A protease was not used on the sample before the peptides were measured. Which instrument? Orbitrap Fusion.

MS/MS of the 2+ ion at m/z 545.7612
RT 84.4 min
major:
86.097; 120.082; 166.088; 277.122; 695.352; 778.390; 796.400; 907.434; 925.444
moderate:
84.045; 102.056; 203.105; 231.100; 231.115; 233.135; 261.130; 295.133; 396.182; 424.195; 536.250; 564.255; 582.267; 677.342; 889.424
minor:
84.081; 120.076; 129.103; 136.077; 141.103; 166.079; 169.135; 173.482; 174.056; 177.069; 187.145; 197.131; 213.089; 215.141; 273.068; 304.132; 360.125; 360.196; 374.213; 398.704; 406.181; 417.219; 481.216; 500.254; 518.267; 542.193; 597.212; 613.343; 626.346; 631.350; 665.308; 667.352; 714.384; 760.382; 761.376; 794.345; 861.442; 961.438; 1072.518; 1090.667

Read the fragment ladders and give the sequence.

The precursor m/z of 545.7612 at charge 2+ translates to a neutral mass of 1089.508 Da.

y fragments, read from the C-terminus, starting with one water and one proton (19.018):
y1 166.088: +147.070 = F
y2 295.133: +129.045 = E
y3 396.182: +101.049 = T
End of the y ladder to MH+: 694.33 = a gap, not read here

b ladder as read from the N-terminus, with a proton (1.007) as the base:
b2 261.130: +260.123 = possibly L/I + M(+15.99), or P + Y (order not shown)
b3 424.195: +163.065 = Y
b4 481.216: +57.021 = G
b5 582.267: +101.051 = T
b6 695.352: +113.085 = L/I
b7 796.400: +101.048 = T
b8 925.444: +129.044 = E
(MH+ - H2O) less the final b ion: 147.06 = F

The steps fix <gap 260.123>YGTLTEF, where a mass stands for residues that they leave open. Mass does not tell L from I, so L stands for either.

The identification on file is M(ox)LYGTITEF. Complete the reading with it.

260.123 Da is M(ox)L, whose residues add up to 260.119.
Whole peptide: calculated 1089.505 Da, measured 1089.508.

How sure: 99%
Marked peaks: immonium E-H2O at 84.045; immonium L/I at 86.097; immonium E at 102.056; immonium F at 120.082; immonium Y at 136.077; y1+ at 166.088; TI-CO internal at 187.145; b2-CH4SO+ at 197.131; TE-CO internal at 203.105; TE-H2O internal at 213.089; TI internal at 215.141; TE internal at 231.100; a2+ at 233.135; b2+ at 261.130; y2-H2O+ at 277.122; y2+ at 295.133; b3-CH4SO+ at 360.196; y3+ at 396.182; b3-H2O+ at 406.181; b4-CH4SO+ at 417.219; b3+ at 424.195; b4+ at 481.216; b5-CH4SO+ at 518.267; b5-H2O+ at 564.255; b5+ at 582.267; b6-CH4SO+ at 631.350; a6+ at 667.352; b6-H2O+ at 677.342; b6+ at 695.352; b7-H2O+ at 778.390; b7+ at 796.400; b8-CH4SO+ at 861.442; b8-H2O+ at 907.434; b8+ at 925.444